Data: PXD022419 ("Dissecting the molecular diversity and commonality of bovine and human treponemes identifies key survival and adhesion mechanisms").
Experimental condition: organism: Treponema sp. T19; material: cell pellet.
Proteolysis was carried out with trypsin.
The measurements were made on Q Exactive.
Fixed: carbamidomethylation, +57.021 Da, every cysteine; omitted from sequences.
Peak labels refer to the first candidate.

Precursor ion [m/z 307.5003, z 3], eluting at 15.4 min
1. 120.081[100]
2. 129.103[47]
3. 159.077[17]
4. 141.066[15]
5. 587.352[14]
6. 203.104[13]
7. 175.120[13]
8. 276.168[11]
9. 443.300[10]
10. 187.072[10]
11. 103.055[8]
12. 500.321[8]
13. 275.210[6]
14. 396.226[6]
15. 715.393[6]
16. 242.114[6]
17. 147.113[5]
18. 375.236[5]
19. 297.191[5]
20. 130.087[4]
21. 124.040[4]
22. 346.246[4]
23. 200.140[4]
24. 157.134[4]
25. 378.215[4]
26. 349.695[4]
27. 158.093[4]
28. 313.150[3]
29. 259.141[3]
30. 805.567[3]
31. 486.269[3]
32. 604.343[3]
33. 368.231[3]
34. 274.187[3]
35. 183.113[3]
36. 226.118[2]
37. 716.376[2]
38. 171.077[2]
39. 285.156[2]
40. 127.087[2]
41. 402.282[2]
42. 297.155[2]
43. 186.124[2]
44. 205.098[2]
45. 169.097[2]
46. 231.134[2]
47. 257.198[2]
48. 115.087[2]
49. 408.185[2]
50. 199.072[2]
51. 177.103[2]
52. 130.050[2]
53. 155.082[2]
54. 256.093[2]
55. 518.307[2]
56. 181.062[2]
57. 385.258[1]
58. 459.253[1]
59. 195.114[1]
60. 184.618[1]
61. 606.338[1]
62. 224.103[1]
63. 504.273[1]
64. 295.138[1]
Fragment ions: 120.081: imm. F; 129.103: y1-18; 587.352: y6; 443.300: y4; 500.321: y5; 275.210: y2; 242.114: int. SGP; 147.113: y1; 297.191: int. PAK; 130.087: y1-17; 346.246: y3; 349.695: y7-18^2; 313.150: int. SGPA; 226.118: int. GPA; 205.098: b2; 257.198: y2-18; 177.103: a2; 224.103: int. SGP-18
Proposed peptide: FGESGPAKK, almost certain
Calculated monoisotopic mass: 919.4763 Da | Bonds covered: 7 of 8 | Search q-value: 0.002 | Measured neutral mass: 919.479 Da